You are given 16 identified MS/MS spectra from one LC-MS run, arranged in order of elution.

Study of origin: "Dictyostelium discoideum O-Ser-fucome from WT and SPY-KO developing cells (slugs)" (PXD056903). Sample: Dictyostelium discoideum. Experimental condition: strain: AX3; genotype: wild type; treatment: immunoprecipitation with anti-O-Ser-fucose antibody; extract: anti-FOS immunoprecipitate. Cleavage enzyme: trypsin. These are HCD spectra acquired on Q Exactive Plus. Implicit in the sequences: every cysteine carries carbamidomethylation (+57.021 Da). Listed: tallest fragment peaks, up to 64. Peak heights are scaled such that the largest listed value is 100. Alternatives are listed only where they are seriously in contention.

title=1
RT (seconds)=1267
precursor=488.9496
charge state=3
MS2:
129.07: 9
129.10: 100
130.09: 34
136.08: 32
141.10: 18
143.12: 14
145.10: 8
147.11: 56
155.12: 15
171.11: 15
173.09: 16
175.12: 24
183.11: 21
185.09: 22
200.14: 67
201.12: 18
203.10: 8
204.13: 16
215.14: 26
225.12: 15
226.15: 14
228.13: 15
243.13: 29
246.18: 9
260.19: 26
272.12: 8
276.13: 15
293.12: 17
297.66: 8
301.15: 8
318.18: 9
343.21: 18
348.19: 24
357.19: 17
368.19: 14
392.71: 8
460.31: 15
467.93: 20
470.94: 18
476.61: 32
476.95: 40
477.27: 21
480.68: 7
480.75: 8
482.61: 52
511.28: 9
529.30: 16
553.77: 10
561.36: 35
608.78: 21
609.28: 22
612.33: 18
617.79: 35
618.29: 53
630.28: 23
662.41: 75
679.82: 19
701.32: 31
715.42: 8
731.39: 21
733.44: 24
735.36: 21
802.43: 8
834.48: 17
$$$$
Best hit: KPTTTTTATTSILK with an M+1 precursor 99%
Modifications: none | Share of listed intensity explained: 38% | Order not shown by the fragments: K1-P2, S11-I12
Ion assignments:
- y1-H2O+, 129.10
- y1-NH3+, 130.09
- y1+, 147.11
- b2+, 226.15
- y2+, 260.19
- b7-H2O++, 357.19
- b8-H2O++, 392.71
- y4+, 460.31
- prec-H2O+++, 482.61
- b5-H2O+, 511.28
- b5+, 529.30
- y5+, 561.36
- b6-H2O+, 612.33
- y6+, 662.41
- y7-H2O+, 715.42
- b7+, 731.39
- y7+, 733.44
- b8+, 802.43
- y8+, 834.48

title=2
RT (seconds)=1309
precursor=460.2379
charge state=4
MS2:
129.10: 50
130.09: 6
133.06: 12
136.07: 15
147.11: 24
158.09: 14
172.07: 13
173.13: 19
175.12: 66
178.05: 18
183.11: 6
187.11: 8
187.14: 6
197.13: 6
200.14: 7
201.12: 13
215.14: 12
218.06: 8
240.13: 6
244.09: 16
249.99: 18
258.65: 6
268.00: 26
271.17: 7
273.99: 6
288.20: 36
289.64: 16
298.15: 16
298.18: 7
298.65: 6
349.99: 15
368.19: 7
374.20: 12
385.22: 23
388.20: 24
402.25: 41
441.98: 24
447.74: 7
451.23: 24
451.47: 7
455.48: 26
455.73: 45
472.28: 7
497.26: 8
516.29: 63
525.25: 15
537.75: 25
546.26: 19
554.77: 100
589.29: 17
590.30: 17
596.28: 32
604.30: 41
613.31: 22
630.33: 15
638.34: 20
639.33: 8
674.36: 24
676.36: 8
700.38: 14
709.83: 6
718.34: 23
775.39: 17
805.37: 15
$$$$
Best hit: NGVRPNHFADVNGGNIR with an M+1 precursor 99%
Modifications: none | Share of listed intensity explained: 49% | Order not shown by the fragments: N1-G2, V3-N6, F8-A9
Ion assignments:
- y1-NH3+, 158.09
- b2+, 172.07
- y1+, 175.12
- y5++, 258.65
- y2-NH3+, 271.17
- y2+, 288.20
- y3-NH3+, 385.22
- b7++, 388.20
- y3+, 402.25
- prec-H2O++++, 455.48
- prec-NH3++++, 455.73
- b9++, 497.26
- y5+, 516.29
- b10-NH3++, 546.26
- b10++, 554.77
- b11++, 604.30
- y6-NH3+, 613.31
- y6+, 630.33
- b6+, 638.34
- b14-NH3++, 709.83
- b7+, 775.39

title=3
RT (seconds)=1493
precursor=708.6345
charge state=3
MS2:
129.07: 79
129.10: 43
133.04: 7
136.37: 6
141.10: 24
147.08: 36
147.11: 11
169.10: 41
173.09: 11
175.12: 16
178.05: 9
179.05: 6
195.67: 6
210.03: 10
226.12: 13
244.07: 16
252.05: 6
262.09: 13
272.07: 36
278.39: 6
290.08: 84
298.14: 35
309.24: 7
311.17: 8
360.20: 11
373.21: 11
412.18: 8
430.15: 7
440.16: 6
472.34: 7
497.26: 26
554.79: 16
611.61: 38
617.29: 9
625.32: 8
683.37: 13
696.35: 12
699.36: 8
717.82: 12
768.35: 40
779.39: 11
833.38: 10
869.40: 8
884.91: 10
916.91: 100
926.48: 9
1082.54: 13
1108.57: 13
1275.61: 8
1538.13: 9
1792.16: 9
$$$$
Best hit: ECPAETCGAGVFM(ox)AQHANR with an M+2 precursor 90%
Modifications: oxidation on M13 | Share of listed intensity explained: 50% | Order not shown by the fragments: E1-C2, P3-E5, C7-M13, A17-N18
Ion assignments:
- imm. C(cam), 133.04
- y1+, 175.12
- a2+, 262.09
- b2-H2O+, 272.07
- b2+, 290.08
- internal PAE, 298.14
- y3+, 360.20
- b4-H2O+, 440.16
- y4+, 497.26
- y17+++, 611.61
- y5+, 625.32
- y6+, 696.35
- y13++, 717.82
- y14++, 768.35
- y7-CH4SO+, 779.39
- y17-CH4SO++, 884.91
- y17++, 916.91
- y10-CH4SO+, 1082.54

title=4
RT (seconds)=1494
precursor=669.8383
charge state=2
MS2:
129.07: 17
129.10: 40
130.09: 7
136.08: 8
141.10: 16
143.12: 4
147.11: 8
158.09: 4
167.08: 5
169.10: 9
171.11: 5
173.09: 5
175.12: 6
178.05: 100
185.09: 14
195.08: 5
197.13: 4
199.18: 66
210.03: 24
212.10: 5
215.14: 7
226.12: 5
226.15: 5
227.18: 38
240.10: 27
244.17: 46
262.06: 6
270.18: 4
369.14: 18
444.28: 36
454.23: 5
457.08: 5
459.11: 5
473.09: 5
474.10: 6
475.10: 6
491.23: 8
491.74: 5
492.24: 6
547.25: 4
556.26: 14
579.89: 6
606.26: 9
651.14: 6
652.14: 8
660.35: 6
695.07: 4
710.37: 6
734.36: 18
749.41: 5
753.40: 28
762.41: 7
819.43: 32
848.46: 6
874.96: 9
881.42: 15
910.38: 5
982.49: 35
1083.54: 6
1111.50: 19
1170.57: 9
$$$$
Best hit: LLETFKDCSPK with an M+1 precursor 90%
Modifications: only the fixed ones | Share of listed intensity explained: 37% | Order not shown by the fragments: C8-S9
Ion assignments:
- y1-H2O+, 129.10
- y1-NH3+, 130.09
- y1+, 147.11
- a2+, 199.18
- y2-H2O+, 226.15
- b2+, 227.18
- y2+, 244.17
- y4+, 491.23
- y8++, 491.74
- y8++ 13C, 492.24
- y9-H2O++, 547.25
- y9++, 556.26
- y5+, 606.26
- prec-H2O++, 660.35
- y6+, 734.36
- y7+, 881.42
- y9+, 1111.50

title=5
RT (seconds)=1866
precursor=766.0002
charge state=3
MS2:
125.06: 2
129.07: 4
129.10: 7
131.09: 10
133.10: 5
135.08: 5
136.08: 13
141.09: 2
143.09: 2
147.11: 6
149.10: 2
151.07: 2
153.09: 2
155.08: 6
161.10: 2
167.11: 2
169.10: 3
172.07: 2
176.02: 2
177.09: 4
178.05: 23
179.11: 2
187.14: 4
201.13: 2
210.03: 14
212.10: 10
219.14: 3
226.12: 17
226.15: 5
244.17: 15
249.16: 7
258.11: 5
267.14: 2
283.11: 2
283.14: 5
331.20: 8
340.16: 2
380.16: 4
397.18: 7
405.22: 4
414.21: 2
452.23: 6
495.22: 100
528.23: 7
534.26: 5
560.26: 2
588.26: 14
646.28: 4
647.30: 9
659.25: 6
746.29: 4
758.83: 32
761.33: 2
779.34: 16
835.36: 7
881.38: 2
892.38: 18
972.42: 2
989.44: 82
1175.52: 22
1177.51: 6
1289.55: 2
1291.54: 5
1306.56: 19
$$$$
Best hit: LYQEGGMPQGGGMPGGMSNDSPK with an M+1 precursor 99%
Modifications: none | Share of listed intensity explained: 76% | Order not shown by the fragments: L1-Q3, G5-M7, P8-Q9, G16-M17, N19-D20
Ion assignments:
- y1-H2O+, 129.10
- imm. Y, 136.08
- y1+, 147.11
- internal PG, 155.08
- internal GGG, 172.07
- internal PGG, 212.10
- internal PQ, 226.12
- y2-H2O+, 226.15
- y2+, 244.17
- a2+, 249.16
- internal QE, 258.11
- internal PQG, 283.14
- y3+, 331.20
- internal PQGG, 340.16
- internal PQGGG, 397.18
- b3+, 405.22
- y10++, 495.22
- internal PQGGGM, 528.23
- b4+, 534.26
- y5+, 560.26
- y14++, 646.28
- y6+, 647.30
- y16++, 758.83
- b7-H2O+, 761.33
- b7+, 779.34
- y8+, 835.36
- y19++, 881.38
- y9+, 892.38
- y10-NH3+, 972.42
- y10+, 989.44
- b12+, 1175.52
- y12+, 1177.51
- b13-NH3+, 1289.55
- y14+, 1291.54
- b13+, 1306.56

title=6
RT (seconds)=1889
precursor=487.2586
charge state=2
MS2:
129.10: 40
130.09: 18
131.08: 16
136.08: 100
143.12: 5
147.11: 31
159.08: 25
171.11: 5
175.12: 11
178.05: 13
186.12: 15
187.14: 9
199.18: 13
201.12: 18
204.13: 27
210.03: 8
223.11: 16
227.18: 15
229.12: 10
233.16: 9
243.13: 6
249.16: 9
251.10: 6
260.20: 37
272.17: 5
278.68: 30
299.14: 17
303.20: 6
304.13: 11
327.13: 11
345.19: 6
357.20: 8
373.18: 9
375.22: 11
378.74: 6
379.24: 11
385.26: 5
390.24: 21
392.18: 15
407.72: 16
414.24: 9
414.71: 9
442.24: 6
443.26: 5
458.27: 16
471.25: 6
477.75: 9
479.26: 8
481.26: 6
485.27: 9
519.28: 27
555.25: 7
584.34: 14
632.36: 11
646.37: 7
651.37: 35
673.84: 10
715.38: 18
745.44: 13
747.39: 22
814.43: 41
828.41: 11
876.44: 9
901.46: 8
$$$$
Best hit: ASYYIDIK with an M+1 precursor 99%
Modifications: none | Share of listed intensity explained: 44% | Order not shown by the fragments: Y4-I5
Ion assignments:
- y1-H2O+, 129.10
- y1-NH3+, 130.09
- a2+, 131.08
- imm. Y, 136.08
- y1+, 147.11
- b2+, 159.08
- y2+, 260.20
- b3-H2O+, 304.13
- y3+, 375.22
- internal YID, 392.18
- y6++, 407.72
- prec-H2O++, 477.75
- internal YYID, 555.25
- y5+, 651.37
- y6+, 814.43
- y7+, 901.46

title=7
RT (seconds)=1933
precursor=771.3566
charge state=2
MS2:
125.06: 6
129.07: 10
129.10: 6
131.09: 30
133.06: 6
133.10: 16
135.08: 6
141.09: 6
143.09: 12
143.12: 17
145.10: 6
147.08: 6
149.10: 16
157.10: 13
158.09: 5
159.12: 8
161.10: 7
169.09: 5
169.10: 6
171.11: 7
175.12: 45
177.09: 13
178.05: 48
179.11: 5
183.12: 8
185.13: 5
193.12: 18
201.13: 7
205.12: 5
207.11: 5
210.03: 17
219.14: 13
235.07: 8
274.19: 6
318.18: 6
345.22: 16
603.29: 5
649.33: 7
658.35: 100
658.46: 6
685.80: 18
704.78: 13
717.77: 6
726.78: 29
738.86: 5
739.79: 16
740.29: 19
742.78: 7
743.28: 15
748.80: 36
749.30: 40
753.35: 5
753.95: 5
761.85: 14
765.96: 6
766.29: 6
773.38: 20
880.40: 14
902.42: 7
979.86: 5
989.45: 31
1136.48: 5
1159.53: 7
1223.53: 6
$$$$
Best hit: GIFSM(ox)SEDPSEAVR with an M+1 precursor 90%
Modifications: oxidation on M5 | Share of listed intensity explained: 36% | Order not shown by the fragments: G1-I2, P9-E11
Ion assignments:
- a2+, 143.12
- y1-NH3+, 158.09
- b2+, 171.11
- y1+, 175.12
- y2+, 274.19
- b3+, 318.18
- y3+, 345.22
- y6+, 658.35
- y12++, 685.80
- prec-H2O++, 761.85
- y7+, 773.38
- y8+, 902.42
- y9+, 989.45
- y10+, 1136.48
- y11-CH4SO+, 1159.53
- y11+, 1223.53

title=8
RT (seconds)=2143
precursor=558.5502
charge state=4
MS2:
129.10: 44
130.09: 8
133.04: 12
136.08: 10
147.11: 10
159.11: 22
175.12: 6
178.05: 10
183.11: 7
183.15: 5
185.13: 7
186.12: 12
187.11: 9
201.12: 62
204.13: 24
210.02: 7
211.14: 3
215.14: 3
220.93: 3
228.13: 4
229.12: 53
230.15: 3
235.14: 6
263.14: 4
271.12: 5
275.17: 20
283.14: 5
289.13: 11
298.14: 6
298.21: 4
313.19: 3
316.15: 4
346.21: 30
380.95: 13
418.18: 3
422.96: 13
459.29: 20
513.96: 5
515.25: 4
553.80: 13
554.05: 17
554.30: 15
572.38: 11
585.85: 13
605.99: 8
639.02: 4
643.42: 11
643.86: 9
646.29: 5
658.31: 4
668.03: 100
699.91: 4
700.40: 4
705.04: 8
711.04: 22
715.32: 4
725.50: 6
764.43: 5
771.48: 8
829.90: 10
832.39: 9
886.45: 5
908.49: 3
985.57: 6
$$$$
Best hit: VESVCKELDGKDVQALIAAGK with an M+1 precursor 99%
Modifications: only the fixed ones | Share of listed intensity explained: 79% | Order not shown by the fragments: C5-K6, L8-D9, G10-K11, D12-V13
Ion assignments:
- y1-H2O+, 129.10
- y1-NH3+, 130.09
- imm. C(cam), 133.04
- y1+, 147.11
- internal AL, 185.13
- y2-H2O+, 186.12
- y2-NH3+, 187.11
- a2+, 201.12
- y2+, 204.13
- internal VQ, 228.13
- b2+, 229.12
- y5++, 230.15
- y3+, 275.17
- internal CK, 289.13
- b3-H2O+, 298.14
- internal ALI, 298.21
- internal QAL, 313.19
- b3+, 316.15
- y4+, 346.21
- internal CKE, 418.18
- y5+, 459.29
- prec-H2O++++, 553.80
- prec-NH3++++, 554.05
- prec-NH3++++ 13C, 554.30
- y6+, 572.38
- y12++, 585.85
- y17+++, 605.99
- y18+++, 639.02
- y7+, 643.42
- y19+++, 668.03
- y14++, 699.91
- y14++ 13C, 700.40
- y20+++, 711.04
- y15++, 764.43
- y8+, 771.48
- b15++, 829.90
- b7+, 832.39
- b16++, 886.45
- y17++, 908.49
- y10+, 985.57

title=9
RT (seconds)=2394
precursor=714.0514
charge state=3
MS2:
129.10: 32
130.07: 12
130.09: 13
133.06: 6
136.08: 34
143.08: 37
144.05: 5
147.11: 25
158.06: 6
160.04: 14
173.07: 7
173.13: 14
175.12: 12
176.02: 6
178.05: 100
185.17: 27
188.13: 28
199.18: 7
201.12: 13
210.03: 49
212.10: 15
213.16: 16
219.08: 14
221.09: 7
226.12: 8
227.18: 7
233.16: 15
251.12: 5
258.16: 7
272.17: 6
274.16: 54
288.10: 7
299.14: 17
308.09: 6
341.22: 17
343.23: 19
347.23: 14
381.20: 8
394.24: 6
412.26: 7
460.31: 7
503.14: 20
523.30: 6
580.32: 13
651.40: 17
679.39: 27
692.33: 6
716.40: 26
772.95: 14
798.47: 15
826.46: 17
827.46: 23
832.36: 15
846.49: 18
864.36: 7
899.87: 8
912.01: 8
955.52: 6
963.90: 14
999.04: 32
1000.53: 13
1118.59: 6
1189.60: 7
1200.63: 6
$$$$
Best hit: AASSMFISLDKDKDGIISIK with an M+1 precursor 90%
Modifications: none | Share of listed intensity explained: 26% | Order not shown by the fragments: S8-I16, S18-I19
Ion assignments:
- y1-H2O+, 129.10
- y1-NH3+, 130.09
- b2+, 143.08
- y1+, 147.11
- b3-H2O+, 212.10
- b4-H2O+, 299.14
- y3+, 347.23
- y4+, 460.31
- y13++, 716.40
- y14++, 772.95
- y15++, 846.49
- y16++, 912.01
- y17++, 955.52
- y18++, 999.04

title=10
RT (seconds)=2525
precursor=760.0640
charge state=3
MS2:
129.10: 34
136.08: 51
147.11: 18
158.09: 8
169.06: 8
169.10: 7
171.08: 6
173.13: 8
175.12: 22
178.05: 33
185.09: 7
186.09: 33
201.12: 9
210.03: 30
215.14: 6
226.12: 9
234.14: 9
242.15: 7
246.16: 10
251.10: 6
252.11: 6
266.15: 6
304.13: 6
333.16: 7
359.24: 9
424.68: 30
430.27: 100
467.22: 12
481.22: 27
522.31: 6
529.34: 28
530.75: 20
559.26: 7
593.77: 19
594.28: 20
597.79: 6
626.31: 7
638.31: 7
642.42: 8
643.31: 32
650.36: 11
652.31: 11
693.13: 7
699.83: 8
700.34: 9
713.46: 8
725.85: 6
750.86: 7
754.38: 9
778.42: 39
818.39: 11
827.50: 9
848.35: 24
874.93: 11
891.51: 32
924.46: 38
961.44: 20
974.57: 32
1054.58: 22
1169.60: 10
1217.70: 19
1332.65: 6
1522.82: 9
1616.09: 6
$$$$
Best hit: NHGHSNSGGLVGSVFNAIVPSVK with an M+1 precursor 99%
Modifications: none | Share of listed intensity explained: 58% | Order not shown by the fragments: N1-H2, G3-G9, S13-V14, P20-V22
Ion assignments:
- y1-H2O+, 129.10
- y1+, 147.11
- internal NA-CO, 158.09
- internal PS, 185.09
- internal NA, 186.09
- b2+, 252.11
- internal FNA, 333.16
- b9++, 424.68
- y4+, 430.27
- b10++, 481.22
- y5+, 529.34
- b11++, 530.75
- b12++, 559.26
- b13-H2O++, 593.77
- b13-H2O++ 13C, 594.28
- y6+, 642.42
- b14-H2O++, 643.31
- y13-NH3++, 650.36
- b14++, 652.31
- y7+, 713.46
- b15++, 725.85
- b17++, 818.39
- y8+, 827.50
- b9+, 848.35
- b18++, 874.93
- b19++, 924.46
- b10+, 961.44
- y9+, 974.57
- y12+, 1217.70

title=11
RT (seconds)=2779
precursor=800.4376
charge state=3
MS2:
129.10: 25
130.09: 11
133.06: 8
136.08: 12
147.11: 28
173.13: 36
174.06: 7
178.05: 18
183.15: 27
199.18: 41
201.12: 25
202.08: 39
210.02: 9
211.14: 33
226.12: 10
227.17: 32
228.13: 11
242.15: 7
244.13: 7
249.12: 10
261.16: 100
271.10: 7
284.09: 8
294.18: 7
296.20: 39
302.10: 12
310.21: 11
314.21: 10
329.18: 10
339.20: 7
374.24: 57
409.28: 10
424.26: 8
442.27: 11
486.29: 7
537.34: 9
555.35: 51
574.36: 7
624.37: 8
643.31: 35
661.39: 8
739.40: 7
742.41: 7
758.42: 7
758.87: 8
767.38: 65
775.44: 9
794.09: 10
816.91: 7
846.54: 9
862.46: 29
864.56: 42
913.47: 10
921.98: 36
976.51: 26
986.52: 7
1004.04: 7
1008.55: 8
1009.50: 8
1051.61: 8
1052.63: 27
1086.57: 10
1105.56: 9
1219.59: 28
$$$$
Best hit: ILSIQPLVSNIDQNSNSSIINK with an M+2 precursor 99%
Modifications: none | Share of listed intensity explained: 80% | Order not shown by the fragments: I4-Q5, P6-L7, S9-I11, D12-Q13, S18-I19
Ion assignments:
- y1-H2O+, 129.10
- y1-NH3+, 130.09
- y1+, 147.11
- internal LS-CO, 173.13
- internal PL-CO, 183.15
- a2+, 199.18
- internal LS, 201.12
- internal SN, 202.08
- internal PL, 211.14
- internal QP, 226.12
- b2+, 227.17
- internal NI, 228.13
- internal IQ, 242.15
- y2-NH3+, 244.13
- y2+, 261.16
- b3-H2O+, 296.20
- internal PLV, 310.21
- b3+, 314.21
- internal SIQ, 329.18
- internal IQP, 339.20
- y3+, 374.24
- b4-H2O+, 409.28
- internal LSIQ, 442.27
- b5-H2O+, 537.34
- b5+, 555.35
- y5+, 574.36
- internal PLVSNI, 624.37
- y6+, 661.39
- y14-NH3++, 758.87
- y14++, 767.38
- y7+, 775.44
- prec-NH3+++, 794.09
- y15++, 816.91
- b8-H2O+, 846.54
- y8+, 862.46
- b8+, 864.56
- y17-NH3++, 913.47
- y17++, 921.98
- y9+, 976.51
- y10-H2O+, 1086.57
- y11+, 1219.59

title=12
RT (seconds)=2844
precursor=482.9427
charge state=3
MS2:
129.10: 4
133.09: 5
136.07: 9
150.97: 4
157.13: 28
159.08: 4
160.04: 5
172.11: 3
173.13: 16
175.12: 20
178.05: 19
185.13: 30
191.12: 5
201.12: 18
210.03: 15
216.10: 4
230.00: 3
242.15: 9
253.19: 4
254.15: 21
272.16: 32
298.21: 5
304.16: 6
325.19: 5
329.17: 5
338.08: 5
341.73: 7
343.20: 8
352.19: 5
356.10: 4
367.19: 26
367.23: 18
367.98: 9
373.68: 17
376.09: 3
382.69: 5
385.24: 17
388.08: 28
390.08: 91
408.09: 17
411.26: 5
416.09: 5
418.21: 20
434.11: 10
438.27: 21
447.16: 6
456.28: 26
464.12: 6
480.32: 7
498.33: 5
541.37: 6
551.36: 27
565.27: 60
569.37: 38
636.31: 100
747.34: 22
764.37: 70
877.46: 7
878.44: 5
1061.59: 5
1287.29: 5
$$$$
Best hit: LASLALIQAFNER with an M+1 precursor 99%
Modifications: none | Share of listed intensity explained: 65% | Order not shown by the fragments: L1-A2
Ion assignments:
- a2+, 157.13
- internal AS, 159.08
- internal SL-CO, 173.13
- y1+, 175.12
- b2+, 185.13
- internal SL, 201.12
- internal IQ, 242.15
- b3-H2O+, 254.15
- b3+, 272.16
- internal LAL, 298.21
- y2+, 304.16
- internal ASLA, 343.20
- b4-H2O+, 367.23
- y6-H2O++, 373.68
- y6++, 382.69
- b4+, 385.24
- y3+, 418.21
- b5-H2O+, 438.27
- b5+, 456.28
- a6+, 541.37
- b6-H2O+, 551.36
- y4+, 565.27
- b6+, 569.37
- y5+, 636.31
- y6-NH3+, 747.34
- y6+, 764.37
- y7+, 877.46

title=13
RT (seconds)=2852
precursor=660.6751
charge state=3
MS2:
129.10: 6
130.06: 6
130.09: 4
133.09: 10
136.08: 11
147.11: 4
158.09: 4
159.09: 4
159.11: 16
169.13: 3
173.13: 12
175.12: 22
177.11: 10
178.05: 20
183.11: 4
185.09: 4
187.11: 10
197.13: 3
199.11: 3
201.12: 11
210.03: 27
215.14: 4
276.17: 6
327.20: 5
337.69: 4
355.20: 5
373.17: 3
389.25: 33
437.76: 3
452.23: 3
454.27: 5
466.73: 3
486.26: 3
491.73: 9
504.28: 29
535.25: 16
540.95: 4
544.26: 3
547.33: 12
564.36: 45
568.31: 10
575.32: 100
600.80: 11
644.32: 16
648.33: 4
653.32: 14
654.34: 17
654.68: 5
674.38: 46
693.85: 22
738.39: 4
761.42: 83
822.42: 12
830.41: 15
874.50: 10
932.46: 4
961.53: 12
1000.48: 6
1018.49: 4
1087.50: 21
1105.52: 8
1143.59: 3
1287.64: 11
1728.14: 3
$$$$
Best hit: VPSGINFDTSSLSVADLTR with an M+1 precursor 99%
Modifications: none | Share of listed intensity explained: 62% | Order not shown by the fragments: V1-P2, S3-I5, F7-D8, T9-S10
Ion assignments:
- y1-NH3+, 158.09
- internal SV-CO, 159.11
- a2+, 169.13
- internal SL-CO, 173.13
- y1+, 175.12
- internal SL-H2O, 183.11
- internal PS, 185.09
- internal SV, 187.11
- b2+, 197.13
- internal SL, 201.12
- internal LT, 215.14
- y2+, 276.17
- y6++, 337.69
- internal PSGI, 355.20
- internal SVAD, 373.17
- y3+, 389.25
- y8++, 437.76
- b5+, 454.27
- y4-H2O+, 486.26
- y4+, 504.28
- b6+, 568.31
- y5+, 575.32
- prec-H2O+++, 654.34
- y6+, 674.38
- y7+, 761.42
- b8+, 830.41
- y8+, 874.50
- y9+, 961.53
- b10-H2O+, 1000.48
- b10+, 1018.49
- b11-H2O+, 1087.50
- b11+, 1105.52

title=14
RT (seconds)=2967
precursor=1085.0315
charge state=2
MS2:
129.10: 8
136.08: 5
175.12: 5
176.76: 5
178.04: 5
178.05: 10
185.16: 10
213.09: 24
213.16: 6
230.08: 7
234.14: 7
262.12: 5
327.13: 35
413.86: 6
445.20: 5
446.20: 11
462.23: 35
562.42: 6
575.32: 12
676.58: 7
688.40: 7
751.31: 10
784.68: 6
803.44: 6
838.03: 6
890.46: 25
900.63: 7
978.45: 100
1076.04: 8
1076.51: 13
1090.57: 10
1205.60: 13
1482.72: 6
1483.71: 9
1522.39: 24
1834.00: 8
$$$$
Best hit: IVPDNFNYDSISDIINNSK with an M+1 precursor 99%
Modifications: none | Share of listed intensity explained: 70% | Order not shown by the fragments: I1-V2, P3-F6, N7-Y8, S10-I11, S12-D13, S18-K19
Ion assignments:
- y1-H2O+, 129.10
- imm. Y, 136.08
- a2+, 185.16
- internal PD, 213.09
- b2+, 213.16
- internal DN, 230.08
- y2+, 234.14
- internal NF, 262.12
- internal PDN, 327.13
- y4-NH3+, 445.20
- y4+, 462.23
- y5+, 575.32
- y6+, 688.40
- internal PDNFNY, 751.31
- y8+, 890.46
- y17++, 978.45
- y10+, 1090.57
- y11+, 1205.60
- y13+, 1482.72

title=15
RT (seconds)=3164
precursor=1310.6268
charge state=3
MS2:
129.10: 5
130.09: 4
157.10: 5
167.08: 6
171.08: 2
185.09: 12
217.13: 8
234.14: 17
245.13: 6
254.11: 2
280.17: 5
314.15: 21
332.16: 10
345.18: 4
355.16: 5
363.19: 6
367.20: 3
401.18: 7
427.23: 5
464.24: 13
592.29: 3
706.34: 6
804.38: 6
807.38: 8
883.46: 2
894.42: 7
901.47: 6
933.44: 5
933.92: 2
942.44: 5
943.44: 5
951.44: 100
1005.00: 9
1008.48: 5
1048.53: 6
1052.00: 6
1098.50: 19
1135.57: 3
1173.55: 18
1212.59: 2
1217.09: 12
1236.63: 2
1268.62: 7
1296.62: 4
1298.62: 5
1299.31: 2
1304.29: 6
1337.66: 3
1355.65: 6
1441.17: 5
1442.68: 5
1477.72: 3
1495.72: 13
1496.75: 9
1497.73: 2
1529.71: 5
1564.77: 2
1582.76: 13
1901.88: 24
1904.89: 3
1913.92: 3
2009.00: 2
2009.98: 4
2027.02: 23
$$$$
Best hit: TTPSLSSGGLFSTTSASPFSIPSSTSSSGLFGSTNQTESK with an M+2 precursor 99%
Modifications: none | Share of listed intensity explained: 80% | Order not shown by the fragments: T1-L10, S15-A16, P18-S20, P22-T25, G29-L30, S39-K40
Ion assignments:
- y1-H2O+, 129.10
- y1-NH3+, 130.09
- b2-H2O+, 185.09
- internal PF-CO, 217.13
- y2+, 234.14
- internal PF, 245.13
- internal SPF-H2O, 314.15
- internal SPF, 332.16
- y3-H2O+, 345.18
- y3+, 363.19
- y4+, 464.24
- y5+, 592.29
- y6+, 706.34
- y7+, 807.38
- b10-H2O+, 883.46
- y8+, 894.42
- b10+, 901.47
- y9-H2O+, 933.44
- y19-H2O++, 942.44
- y9+, 951.44
- b11+, 1048.53
- y10+, 1098.50
- b12+, 1135.57
- y23++, 1173.55
- y24++, 1217.09
- b13+, 1236.63
- y12+, 1268.62
- prec-NH3+++, 1304.29
- b14+, 1337.66
- y13+, 1355.65
- y14+, 1442.68
- b16-H2O+, 1477.72
- b16+, 1495.72
- y15+, 1529.71
- b17-H2O+, 1564.77
- b17+, 1582.76
- y19+, 1901.88
- y39-H2O++, 1904.89
- b20+, 1913.92
- b21-H2O+, 2009.00
- b21+, 2027.02

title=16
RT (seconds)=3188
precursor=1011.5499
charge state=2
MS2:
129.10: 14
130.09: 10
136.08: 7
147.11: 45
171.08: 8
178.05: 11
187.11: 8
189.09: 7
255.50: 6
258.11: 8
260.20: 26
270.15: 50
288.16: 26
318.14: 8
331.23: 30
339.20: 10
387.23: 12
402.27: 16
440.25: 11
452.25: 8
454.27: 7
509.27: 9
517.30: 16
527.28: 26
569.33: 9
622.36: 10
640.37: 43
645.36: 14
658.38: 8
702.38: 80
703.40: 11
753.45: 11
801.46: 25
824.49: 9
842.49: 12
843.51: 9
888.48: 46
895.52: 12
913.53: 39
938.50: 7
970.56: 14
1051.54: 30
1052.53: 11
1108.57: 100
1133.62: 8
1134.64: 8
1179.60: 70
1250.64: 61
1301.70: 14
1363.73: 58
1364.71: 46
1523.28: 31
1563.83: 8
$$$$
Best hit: TSVVASIIAAGYSVGQDAAIK with an M+1 precursor 99%
Modifications: none | Share of listed intensity explained: 83% | Order not shown by the fragments: T1-S2, S6-I7
Ion assignments:
- y1-H2O+, 129.10
- y1-NH3+, 130.09
- imm. Y, 136.08
- y1+, 147.11
- b2-H2O+, 171.08
- internal SV, 187.11
- b2+, 189.09
- internal DAA, 258.11
- y2+, 260.20
- b3-H2O+, 270.15
- b3+, 288.16
- y3+, 331.23
- b4+, 387.23
- y4+, 402.27
- b5-H2O+, 440.25
- y5+, 517.30
- b6-H2O+, 527.28
- b7-H2O+, 640.37
- y6+, 645.36
- b7+, 658.38
- y7+, 702.38
- b8-H2O+, 753.45
- y8+, 801.46
- b9-H2O+, 824.49
- b9+, 842.49
- y9+, 888.48
- b10-H2O+, 895.52
- b10+, 913.53
- b11+, 970.56
- y10+, 1051.54
- y11+, 1108.57
- b12+, 1133.62
- y12+, 1179.60
- y13+, 1250.64
- b14-H2O+, 1301.70
- y14+, 1363.73
- y16+, 1563.83